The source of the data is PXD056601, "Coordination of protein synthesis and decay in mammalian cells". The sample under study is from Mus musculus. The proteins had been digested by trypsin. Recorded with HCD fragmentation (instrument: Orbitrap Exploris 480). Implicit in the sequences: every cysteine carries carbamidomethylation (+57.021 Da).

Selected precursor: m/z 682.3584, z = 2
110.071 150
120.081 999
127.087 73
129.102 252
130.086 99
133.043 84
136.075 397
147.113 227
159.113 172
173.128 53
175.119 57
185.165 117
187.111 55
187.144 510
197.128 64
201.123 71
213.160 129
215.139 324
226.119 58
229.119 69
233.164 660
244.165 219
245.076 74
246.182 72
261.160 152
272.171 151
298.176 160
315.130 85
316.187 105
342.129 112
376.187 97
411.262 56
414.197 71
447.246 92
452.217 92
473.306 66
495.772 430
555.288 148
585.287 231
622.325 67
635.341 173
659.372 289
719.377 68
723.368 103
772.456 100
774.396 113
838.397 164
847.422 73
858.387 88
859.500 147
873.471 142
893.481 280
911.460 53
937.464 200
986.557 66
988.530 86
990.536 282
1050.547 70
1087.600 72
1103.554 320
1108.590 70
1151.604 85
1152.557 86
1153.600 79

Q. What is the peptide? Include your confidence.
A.
#1 FLDESLGEQVVK: secure

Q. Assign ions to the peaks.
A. {"imm(F)": 120.081, "a2": 233.164, "y10": 1103.554, "y6": 659.372, "y1-H2O": 129.102, "y1": 147.113, "b2": 261.160, "y7": 772.456, "y1-NH3": 130.086, "b3": 376.187, "y9": 988.530, "int(GEQ)": 315.130, "y2": 246.182, "int(GEQV)": 414.197, "y4": 473.306}